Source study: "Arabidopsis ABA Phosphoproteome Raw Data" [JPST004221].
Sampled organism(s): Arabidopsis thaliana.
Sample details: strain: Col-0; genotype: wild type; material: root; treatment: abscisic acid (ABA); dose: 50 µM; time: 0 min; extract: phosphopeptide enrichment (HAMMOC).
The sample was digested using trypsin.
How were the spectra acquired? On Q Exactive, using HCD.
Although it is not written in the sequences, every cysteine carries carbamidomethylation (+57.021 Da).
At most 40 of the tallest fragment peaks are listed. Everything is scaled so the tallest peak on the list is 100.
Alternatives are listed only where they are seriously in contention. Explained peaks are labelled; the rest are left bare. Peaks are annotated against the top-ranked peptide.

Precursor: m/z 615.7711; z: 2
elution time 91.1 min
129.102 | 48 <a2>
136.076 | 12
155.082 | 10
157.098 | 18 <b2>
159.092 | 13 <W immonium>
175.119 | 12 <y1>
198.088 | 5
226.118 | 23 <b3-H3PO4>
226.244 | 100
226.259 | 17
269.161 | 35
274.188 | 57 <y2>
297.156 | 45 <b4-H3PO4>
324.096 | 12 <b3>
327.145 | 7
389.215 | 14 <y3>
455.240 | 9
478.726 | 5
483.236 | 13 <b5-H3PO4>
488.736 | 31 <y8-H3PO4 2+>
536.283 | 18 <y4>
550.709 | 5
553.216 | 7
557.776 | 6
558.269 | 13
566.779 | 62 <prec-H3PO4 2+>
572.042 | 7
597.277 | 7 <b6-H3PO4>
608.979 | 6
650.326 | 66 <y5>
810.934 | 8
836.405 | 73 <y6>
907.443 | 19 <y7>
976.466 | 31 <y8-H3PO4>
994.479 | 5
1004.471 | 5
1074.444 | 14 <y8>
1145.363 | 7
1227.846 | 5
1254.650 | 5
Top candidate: GVS[+79.9663]AWNFDVR
Confidence: almost certain
Could also be: none
Precursor error: +3.7 ppm; Matched intensity: 68%; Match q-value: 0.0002; Residues the ladder does not order: G1-V2